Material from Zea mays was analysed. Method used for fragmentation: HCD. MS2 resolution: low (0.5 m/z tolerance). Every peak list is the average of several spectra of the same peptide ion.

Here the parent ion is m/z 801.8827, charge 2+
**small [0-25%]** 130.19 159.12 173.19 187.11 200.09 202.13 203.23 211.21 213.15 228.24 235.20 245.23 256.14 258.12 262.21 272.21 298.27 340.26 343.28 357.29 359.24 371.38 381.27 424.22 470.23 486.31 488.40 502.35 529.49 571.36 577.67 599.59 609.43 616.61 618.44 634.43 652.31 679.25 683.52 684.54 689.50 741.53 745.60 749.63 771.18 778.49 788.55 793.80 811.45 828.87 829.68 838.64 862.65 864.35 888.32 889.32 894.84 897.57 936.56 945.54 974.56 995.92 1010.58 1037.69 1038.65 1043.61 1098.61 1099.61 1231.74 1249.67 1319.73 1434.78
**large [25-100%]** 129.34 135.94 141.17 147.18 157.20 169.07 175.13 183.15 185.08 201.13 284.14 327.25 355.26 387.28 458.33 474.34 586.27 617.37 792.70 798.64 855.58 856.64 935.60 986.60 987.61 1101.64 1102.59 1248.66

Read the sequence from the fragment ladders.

The precursor has m/z 801.8827 and charge 2+, which gives a neutral mass of 1601.751 Da.

In the y series, reading runs from the C-terminus and begins at water plus a proton (19.018):
y1 175.13: +156.11 = R
y3 387.28: +212.15 = maybe D + P, or L/I + V; order not shown
y4 458.33: +71.05 = A
y5 571.36: +113.03 = L/I
y6 684.54: +113.18 = L/I
y7 741.53: +56.99 = G
y8 798.64: +57.11 = G
y9 855.58: +56.94 = G
y10 986.60: +131.02 = M
y11 1101.64: +115.04 = D
y12 1248.66: +147.02 = F
y13 1319.73: +71.07 = A
y14 1434.78: +115.05 = D
Remainder from the last y ion to MH+: 167.98 = maybe A + P; order not shown

Series: b; read from: N-terminus; start: a proton (1.007):
b2 169.07: +168.06 = maybe A + P; order not shown
b3 284.14: +115.07 = D
b4 355.26: +71.12 = A
b5 502.35: +147.09 = F
b6 617.37: +115.02 = D

These steps get as far as {168.06}DAFDMGGGLLA{212.15}R, leaving the gaps open. Each L may be isoleucine.

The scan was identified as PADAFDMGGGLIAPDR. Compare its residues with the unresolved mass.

168.06: PA, 168.090 by calculation
212.15: PD, 212.080 by calculation
Whole peptide: calculated 1601.751 Da, measured 1601.751.

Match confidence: 99%
Annotation: a2 (141.17), y1-H2O (157.20), b2 (169.07), y1 (175.13), a3 (256.14), y2-H2O (272.21), b3 (284.14), a4 (327.25), b4 (355.26), y3 (387.28), y4 (458.33), a5 (474.34), b5 (502.35), y5 (571.36), b6 (617.37), b6+i (618.44), y6 (684.54), y7 (741.53), y8 (798.64), y9 (855.58), y9+i (856.64), y10 (986.60), y10+i (987.61), y11 (1101.64), y11+i (1102.59), y12 (1248.66), y12+i (1249.67), y13 (1319.73), y14 (1434.78)